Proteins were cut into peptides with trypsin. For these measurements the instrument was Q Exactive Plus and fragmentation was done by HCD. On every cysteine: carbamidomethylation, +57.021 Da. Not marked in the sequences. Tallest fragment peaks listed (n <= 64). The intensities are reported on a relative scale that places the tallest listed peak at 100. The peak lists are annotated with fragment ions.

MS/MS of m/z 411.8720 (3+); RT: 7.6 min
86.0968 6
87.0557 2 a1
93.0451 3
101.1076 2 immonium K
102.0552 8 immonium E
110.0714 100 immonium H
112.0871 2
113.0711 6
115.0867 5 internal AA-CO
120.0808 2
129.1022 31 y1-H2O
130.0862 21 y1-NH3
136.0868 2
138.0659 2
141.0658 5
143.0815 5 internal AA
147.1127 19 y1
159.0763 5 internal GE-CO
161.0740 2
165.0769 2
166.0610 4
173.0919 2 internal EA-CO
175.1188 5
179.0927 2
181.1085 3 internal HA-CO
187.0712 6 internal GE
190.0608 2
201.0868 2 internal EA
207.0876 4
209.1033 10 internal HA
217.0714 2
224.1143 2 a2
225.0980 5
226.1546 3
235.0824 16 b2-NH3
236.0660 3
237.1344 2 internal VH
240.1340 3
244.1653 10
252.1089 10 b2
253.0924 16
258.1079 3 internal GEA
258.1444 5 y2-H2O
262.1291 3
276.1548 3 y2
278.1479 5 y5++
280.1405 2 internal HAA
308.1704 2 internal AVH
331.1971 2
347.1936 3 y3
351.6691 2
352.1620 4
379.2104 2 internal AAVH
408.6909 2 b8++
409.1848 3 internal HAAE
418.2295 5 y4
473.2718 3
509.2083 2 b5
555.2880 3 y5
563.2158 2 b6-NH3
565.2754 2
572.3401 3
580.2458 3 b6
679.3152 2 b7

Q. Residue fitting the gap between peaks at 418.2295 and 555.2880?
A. They sit 137.0585 apart, and that matches histidine (H) (residue mass 137.0589).

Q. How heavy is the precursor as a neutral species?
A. Take the m/z, subtract 1.00728, multiply what remains by 3, and you get 1232.594 Da.

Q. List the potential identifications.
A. NHGEAAVHAAEK
Probability: 0.99

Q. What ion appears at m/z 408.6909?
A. The signal at m/z 408.6909 is annotated b8++: the first 8 residues (NHGEAAVH), charge 2+.

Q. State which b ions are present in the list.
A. b2, b5, b6, b7 and b8.

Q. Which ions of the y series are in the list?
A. y1, y2, y3, y4 and y5.

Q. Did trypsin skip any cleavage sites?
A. Zero missed sites.